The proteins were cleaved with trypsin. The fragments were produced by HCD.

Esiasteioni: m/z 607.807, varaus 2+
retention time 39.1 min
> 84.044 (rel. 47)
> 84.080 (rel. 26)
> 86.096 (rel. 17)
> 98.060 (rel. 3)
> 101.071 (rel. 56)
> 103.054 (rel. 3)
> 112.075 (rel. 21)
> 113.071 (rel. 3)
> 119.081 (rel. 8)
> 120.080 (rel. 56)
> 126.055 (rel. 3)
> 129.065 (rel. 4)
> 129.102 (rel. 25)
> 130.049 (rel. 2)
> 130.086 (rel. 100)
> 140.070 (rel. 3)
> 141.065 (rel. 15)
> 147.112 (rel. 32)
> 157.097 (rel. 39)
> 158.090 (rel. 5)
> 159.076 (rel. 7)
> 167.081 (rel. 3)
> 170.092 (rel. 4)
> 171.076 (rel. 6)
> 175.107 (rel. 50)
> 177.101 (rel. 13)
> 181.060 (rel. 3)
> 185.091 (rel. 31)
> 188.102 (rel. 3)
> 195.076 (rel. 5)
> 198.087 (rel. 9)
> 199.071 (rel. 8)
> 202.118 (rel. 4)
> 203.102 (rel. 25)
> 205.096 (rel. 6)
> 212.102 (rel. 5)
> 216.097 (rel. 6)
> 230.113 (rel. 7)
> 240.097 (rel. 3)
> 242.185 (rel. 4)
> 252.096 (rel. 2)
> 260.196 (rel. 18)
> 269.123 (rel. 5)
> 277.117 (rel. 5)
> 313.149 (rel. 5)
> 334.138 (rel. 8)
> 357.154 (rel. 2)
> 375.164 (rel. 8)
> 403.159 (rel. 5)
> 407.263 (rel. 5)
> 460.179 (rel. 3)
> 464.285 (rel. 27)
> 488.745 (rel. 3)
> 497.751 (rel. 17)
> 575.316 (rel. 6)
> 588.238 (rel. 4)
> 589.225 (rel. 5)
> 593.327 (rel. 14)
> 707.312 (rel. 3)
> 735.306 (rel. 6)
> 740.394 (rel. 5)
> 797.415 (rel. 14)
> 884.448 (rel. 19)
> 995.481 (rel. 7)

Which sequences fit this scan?
TTQSGFEGFLK - 99%

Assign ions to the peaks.
84.044 imm E-H2O, 84.080 imm K-NH3, 86.096 imm L/I, 101.071 imm Q, 120.080 imm F, 129.102 y1-H2O, 130.086 y1-NH3, 147.112 y1, 175.107 a2, 177.101 int GF-CO, 185.091 b2-H2O, 188.102 int QS-CO, 198.087 int QS-H2O, 202.118 int TQ-CO, 203.102 b2, 205.096 int GF, 212.102 int TQ-H2O, 216.097 int QS, 230.113 int TQ, 242.185 y2-H2O, 260.196 y2, 277.117 int FE, 313.149 b3-H2O, 334.138 int GFE, 407.263 y3, 464.285 y4, 497.751 y9-H2O++, 575.316 y5-H2O, 593.327 y5, 740.394 y6, 797.415 y7, 884.448 y8, 995.481 y9-NH3

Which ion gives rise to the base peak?
The peak at m/z 130.086 belongs to y1-NH3, i.e. the last residue (K), charge 1+ after loss of ammonia.